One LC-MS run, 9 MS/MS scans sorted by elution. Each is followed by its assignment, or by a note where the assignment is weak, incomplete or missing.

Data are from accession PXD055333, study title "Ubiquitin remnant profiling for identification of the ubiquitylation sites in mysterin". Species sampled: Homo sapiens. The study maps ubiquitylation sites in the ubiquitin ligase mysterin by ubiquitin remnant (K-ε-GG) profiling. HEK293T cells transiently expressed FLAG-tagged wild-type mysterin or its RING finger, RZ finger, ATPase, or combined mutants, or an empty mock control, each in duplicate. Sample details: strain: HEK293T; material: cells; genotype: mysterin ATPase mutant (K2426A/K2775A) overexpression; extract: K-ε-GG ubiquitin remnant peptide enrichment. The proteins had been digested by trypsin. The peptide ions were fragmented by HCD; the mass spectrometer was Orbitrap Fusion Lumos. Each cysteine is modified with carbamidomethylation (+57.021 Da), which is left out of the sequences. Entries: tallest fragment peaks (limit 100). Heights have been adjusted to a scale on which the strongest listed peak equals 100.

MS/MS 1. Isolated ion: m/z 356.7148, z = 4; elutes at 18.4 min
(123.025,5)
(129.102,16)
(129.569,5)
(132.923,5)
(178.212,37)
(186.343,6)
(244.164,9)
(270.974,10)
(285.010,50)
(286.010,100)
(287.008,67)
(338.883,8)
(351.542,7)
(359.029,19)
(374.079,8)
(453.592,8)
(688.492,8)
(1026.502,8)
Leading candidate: KKQAPEK(gg)QKPK
P(correct): 15%
Next best: KK(gg)QAPEKQKPK, probability 15%; K(gg)KQAPEKQKPK, probability 15%; KKQAPEKQK(gg)PK, probability 10%
Same sequence; the site is what is uncertain.
Measured neutral mass: 1422.830 Da
Fragment matches, assuming the first: b2(2+) at 129.10 | y2 at 244.16

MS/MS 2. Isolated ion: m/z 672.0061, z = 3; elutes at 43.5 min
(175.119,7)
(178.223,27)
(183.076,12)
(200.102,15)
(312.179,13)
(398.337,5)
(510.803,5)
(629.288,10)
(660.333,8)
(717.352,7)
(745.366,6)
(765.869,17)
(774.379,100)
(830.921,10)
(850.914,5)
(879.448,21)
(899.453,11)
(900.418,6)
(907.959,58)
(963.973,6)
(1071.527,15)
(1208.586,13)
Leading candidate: AQGPLPNQHSLK(gg)GMEHR
P(correct): 99%
Next best: -
Measured neutral mass: 2012.996 Da
Fragment matches: y1 at 175.12 | b2-NH3 at 183.08 | b2 at 200.10 | y2 at 312.18 | y5 at 629.29 | y12-NH3(2+) at 765.87 | y12(2+) at 774.38 | y13(2+) at 830.92 | y14(2+) at 879.45 | y15-NH3(2+) at 899.45 | y15(2+) at 907.96 | y8 at 1071.53 | y9 at 1208.59

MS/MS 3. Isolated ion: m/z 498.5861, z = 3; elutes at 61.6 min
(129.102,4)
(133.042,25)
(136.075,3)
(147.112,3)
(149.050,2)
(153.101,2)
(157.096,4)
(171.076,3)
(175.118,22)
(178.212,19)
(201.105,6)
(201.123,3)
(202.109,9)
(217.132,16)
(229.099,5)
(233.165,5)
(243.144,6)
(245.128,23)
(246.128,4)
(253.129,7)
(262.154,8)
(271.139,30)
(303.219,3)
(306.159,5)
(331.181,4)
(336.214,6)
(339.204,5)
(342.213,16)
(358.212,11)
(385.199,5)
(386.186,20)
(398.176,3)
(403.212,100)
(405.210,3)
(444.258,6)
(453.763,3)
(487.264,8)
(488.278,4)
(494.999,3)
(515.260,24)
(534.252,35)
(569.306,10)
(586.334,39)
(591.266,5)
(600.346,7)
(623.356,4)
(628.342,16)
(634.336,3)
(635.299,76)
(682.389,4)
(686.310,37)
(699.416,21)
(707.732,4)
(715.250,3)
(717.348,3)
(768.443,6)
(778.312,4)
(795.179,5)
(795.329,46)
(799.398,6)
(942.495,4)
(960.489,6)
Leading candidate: VK(gg)PFICTMPMR
P(correct): 98%
Next best: -
Measured neutral mass: 1492.736 Da
Fragment matches: imm C(cam) at 133.04 | y1 at 175.12 | internal MP-CO at 201.11 | y3(2+) at 202.11 | internal PF-CO at 217.13 | internal MP at 229.10 | internal PF at 245.13 | y2 at 306.16 | b2 at 342.21 | internal PFI at 358.21 | y3-H2O at 385.20 | y3-NH3 at 386.19 | y3 at 403.21 | internal K(gg)PF at 487.26 | y4 at 534.25 | b4-NH3 at 569.31 | b4 at 586.33 | internal K(gg)PFI at 600.35 | y5 at 635.30 | b5-NH3 at 682.39 | b5 at 699.42 | y6 at 795.33 | b7 at 960.49

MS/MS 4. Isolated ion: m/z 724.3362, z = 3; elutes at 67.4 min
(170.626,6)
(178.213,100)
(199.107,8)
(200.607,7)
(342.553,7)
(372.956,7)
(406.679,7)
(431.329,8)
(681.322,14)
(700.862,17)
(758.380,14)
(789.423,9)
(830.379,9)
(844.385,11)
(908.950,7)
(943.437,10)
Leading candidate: TPSPEPVDK(gg)DFYSEFGNK
P(correct): 90%
Next best: -
Measured neutral mass: 2169.987 Da
Fragment matches: b2 at 199.11 | y6 at 681.32 | y13(2+) at 830.38 | y7 at 844.39 | y15(2+) at 943.44

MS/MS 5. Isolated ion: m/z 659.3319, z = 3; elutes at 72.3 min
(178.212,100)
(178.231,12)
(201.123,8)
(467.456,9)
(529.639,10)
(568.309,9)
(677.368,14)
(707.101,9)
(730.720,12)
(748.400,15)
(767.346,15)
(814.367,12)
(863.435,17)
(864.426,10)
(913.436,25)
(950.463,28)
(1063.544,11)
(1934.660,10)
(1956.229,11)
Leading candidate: SSK(gg)AYYVLSDAAMSLQK
P(correct): 90%
Next best: -
Measured neutral mass: 1974.974 Da
Fragment matches: y6 at 677.37 | y7 at 748.40 | b6 at 814.37 | y8 at 863.44 | b7 at 913.44 | y9 at 950.46 | y10 at 1063.54

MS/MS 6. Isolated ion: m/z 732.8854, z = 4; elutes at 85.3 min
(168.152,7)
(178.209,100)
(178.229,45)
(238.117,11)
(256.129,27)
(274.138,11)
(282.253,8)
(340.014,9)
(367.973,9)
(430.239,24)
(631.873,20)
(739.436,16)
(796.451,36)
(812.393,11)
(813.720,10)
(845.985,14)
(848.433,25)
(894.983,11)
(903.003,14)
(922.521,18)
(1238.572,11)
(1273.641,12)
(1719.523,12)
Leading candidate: ATTLPTDFNYNVDTLVQLHLK(gg)PGTR
P(correct): 90%
Next best: -
Measured neutral mass: 2927.512 Da
Fragment matches: b3-H2O at 256.13 | b3 at 274.14 | y4 at 430.24 | y10(2+) at 631.87 | y13(2+) at 796.45 | y14(2+) at 845.99 | y15(2+) at 903.00 | y7 at 922.52 | b11 at 1238.57

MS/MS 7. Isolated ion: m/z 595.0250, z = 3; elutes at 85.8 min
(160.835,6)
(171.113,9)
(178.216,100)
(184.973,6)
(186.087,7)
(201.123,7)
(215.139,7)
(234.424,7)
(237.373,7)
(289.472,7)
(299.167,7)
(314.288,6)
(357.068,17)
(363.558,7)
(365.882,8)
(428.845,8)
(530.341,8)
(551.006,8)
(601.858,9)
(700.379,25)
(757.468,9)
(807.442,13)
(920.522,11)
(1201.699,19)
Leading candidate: VAGQLLPLAYNLLK(gg)R
P(correct): 90%
Next best: -
Measured neutral mass: 1782.053 Da
Fragment matches: b2 at 171.11 | y3 at 530.34 | y5 at 757.47 | y6 at 920.52 | y9 at 1201.70

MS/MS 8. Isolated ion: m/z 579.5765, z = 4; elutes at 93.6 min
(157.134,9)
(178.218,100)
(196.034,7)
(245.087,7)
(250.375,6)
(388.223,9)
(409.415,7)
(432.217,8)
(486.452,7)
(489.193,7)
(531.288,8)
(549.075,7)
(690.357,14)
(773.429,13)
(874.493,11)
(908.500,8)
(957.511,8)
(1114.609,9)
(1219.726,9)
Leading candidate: AIGPHDVLATLLNNLK(gg)VQER
P(correct): 90%
Next best: -
Measured neutral mass: 2314.277 Da
Fragment matches: a2 at 157.13 | y3 at 432.22 | y4 at 531.29 | b7 at 690.36 | y5 at 773.43 | b9 at 874.49 | b10-H2O at 957.51 | y8 at 1114.61

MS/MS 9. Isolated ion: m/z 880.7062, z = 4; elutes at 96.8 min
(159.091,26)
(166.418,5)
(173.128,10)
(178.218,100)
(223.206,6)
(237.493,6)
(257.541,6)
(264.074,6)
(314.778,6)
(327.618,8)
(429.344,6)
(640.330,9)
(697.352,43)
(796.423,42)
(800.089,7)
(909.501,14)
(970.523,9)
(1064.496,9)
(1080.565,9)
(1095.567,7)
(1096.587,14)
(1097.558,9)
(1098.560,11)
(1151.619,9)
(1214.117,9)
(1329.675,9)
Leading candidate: SLDDALK(gg)LTEQPELANKVDMVWIVGGSSVYK
P(correct): 60%
Next best: -
Measured neutral mass: 3518.796 Da
Fragment matches: imm W at 159.09 | a2 at 173.13 | y6 at 640.33 | y7 at 697.35 | y8 at 796.42 | y9 at 909.50 | b8 at 970.52 | y10 at 1095.57 | y20(2+) at 1096.59 | y21-H2O(2+) at 1151.62